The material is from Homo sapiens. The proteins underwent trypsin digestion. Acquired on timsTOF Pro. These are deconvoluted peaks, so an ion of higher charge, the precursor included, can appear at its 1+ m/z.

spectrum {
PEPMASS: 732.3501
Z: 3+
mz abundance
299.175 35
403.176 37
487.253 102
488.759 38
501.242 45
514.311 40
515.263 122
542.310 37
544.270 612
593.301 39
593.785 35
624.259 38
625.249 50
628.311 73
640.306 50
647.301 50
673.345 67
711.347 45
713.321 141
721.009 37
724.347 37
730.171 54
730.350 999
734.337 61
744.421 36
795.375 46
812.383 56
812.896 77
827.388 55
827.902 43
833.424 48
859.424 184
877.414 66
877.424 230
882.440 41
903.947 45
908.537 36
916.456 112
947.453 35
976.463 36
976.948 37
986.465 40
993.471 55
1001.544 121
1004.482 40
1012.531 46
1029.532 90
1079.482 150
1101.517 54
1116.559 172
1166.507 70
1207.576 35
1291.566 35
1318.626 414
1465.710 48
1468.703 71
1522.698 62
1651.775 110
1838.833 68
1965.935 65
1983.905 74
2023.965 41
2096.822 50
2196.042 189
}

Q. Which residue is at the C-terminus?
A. Asparagine, N.

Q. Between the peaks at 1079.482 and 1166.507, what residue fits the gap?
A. The separation is 87.025, consistent with serine (S) at residue mass 87.032.

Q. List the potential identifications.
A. {"KHYLMWGLSSDFWGEKPN": "99%"}

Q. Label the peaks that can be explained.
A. 487.253 -> y4, 514.311 -> a4, 515.263 -> b8²⁺, 542.310 -> b4, 544.270 -> y5, 593.301 -> b10-H2O²⁺, 593.785 -> b10-NH3²⁺, 640.306 -> y11²⁺, 673.345 -> b5, 713.321 -> y6-NH3, 724.347 -> b12-H2O²⁺, 730.350 -> y6, 827.388 -> y14²⁺, 859.424 -> b6, 877.424 -> y7, 916.456 -> b7, 1001.544 -> a8, 1029.532 -> b8, 1079.482 -> y9, 1116.559 -> b9, 1166.507 -> y10, 1318.626 -> b11, 1465.710 -> b12, 1522.698 -> y13, 1651.775 -> b13, 1965.935 -> b16

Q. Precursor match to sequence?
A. Error -1.0 ppm vs. calculated m/z 732.3508.

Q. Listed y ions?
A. y4, y5, y6, y7, y9, y10, y11, y13 and y14.